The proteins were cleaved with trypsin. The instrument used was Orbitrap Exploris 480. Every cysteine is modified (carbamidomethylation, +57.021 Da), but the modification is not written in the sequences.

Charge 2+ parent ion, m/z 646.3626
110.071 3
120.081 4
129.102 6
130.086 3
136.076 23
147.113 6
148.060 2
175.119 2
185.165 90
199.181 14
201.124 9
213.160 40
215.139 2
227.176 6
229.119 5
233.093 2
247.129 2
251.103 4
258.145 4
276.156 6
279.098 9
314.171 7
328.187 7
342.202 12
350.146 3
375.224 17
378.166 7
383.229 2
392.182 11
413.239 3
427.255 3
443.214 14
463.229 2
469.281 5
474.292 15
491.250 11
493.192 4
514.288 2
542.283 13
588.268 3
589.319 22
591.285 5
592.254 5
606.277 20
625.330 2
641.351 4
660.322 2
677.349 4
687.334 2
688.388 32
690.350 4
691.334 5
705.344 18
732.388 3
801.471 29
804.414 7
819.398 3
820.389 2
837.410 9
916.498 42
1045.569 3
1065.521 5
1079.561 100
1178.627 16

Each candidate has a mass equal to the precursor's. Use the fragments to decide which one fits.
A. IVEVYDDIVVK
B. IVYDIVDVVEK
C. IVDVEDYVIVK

The answer is IVYDIVDVVEK, option B.

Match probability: 0.99
Ions assigned: 147.113: y1 | 276.156: y2 | 375.224: y3 | 474.292: y4 | 589.319: y5 | 688.388: y6 | 801.471: y7 | 916.498: y8 | 1079.561: y9 | 1178.627: y10 | 213.160: b2 | 491.250: b4 | 129.102: y1-H2O | 130.086: y1-NH3 | 258.145: y2-H2O | 185.165: a2 | 201.124: int. DI-CO | 229.119: int. DI | 251.103: int. YD-CO | 279.098: int. YD | 314.171: int. VDV | 328.187: int. DIV | 378.166: int. VYD | 392.182: int. YDI | 413.239: int. VDVV | 427.255: int. IVDV | 443.214: int. DIVD | 136.076: imm(Y)